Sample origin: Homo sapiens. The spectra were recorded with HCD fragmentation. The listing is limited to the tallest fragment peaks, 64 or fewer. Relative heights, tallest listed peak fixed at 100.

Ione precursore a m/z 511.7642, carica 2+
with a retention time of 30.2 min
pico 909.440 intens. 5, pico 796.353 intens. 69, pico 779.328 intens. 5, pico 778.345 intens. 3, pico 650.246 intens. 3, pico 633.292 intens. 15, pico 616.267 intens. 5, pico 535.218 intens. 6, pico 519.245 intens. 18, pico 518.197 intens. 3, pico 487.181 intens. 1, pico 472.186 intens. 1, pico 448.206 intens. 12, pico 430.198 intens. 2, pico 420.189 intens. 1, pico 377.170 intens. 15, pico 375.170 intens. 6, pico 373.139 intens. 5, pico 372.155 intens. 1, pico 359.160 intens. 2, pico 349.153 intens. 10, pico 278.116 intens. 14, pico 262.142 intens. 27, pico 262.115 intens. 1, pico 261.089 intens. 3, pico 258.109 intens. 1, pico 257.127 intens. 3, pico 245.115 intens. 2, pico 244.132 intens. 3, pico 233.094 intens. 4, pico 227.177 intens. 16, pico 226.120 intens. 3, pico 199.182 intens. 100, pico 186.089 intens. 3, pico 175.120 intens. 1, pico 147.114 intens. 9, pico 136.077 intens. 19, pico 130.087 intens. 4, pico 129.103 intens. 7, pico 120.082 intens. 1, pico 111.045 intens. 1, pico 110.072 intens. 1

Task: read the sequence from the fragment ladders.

Converting the precursor at m/z 511.7642 (2+) to neutral mass gives 1021.514 Da.

Start at 19.018 (water plus a proton) and follow the y series from the C-terminus:
y1 147.114: +128.096 = K
y2 262.142: +115.028 = D
y3 377.170: +115.028 = D
y4 448.206: +71.036 = A
y5 519.245: +71.039 = A
y6 633.292: +114.047 = N
y7 796.353: +163.061 = Y
y8 909.440: +113.087 = L/I
Intact peptide (MH+) less the final y ion: 113.08 = L/I

This spectrum was matched to LIYNAADDK, which has a computed mass of 1021.508 Da. Telling L from I takes more than these masses.

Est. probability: 0.99
Annotated peaks:
129.103 y(1)-H2O
130.087 y(1)-NH3
136.077 immonium Y
147.114 y(1)
186.089 int NA
199.182 a(2)
227.177 b(2)
244.132 y(2)-H2O
245.115 y(2)-NH3
257.127 int NAA
258.109 int AAD
262.142 y(2)
278.116 int YN
349.153 int YNA
359.160 y(3)-H2O
372.155 int NAAD
373.139 int AADD
377.170 y(3)
420.189 int YNAA
430.198 y(4)-H2O
448.206 y(4)
519.245 y(5)
616.267 y(6)-NH3
633.292 y(6)
778.345 y(7)-H2O
779.328 y(7)-NH3
796.353 y(7)
909.440 y(8)